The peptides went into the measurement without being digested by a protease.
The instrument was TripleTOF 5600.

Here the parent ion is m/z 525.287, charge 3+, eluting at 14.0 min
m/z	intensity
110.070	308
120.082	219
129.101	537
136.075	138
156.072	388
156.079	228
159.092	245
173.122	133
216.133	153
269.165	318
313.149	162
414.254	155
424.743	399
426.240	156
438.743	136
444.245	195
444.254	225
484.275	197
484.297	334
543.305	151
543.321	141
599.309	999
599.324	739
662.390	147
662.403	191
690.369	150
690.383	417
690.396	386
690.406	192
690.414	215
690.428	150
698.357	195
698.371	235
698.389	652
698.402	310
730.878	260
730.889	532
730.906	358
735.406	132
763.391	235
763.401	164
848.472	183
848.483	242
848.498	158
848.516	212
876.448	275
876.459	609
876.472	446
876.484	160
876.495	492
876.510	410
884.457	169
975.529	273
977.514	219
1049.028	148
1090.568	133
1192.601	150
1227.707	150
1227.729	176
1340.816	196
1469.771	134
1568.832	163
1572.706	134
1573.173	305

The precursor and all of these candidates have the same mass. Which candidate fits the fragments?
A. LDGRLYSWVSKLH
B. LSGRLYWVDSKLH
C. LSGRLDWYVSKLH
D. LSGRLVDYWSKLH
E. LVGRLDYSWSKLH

B = LSGRLYWVDSKLH. Ion types: b and y; matched: 5 for A, 13 for B, 6 for C, 6 for D and 5 for E.

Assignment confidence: confident, 99%
Fragment annotation: 110.070 = imm H | 136.075 = imm Y | 156.079 = y1 | 159.092 = imm W | 269.165 = y2 | 414.254 = b4 | 438.743 = b7^2 | 444.245 = internal DSKL | 484.297 = y4 | 599.309 = y5 | 662.403 = a6 | 690.396 = b6 | 698.389 = y6 | 730.889 = y12^2 | 848.483 = a7 | 876.472 = b7 | 884.457 = y7 | 975.529 = b8 | 1090.568 = b9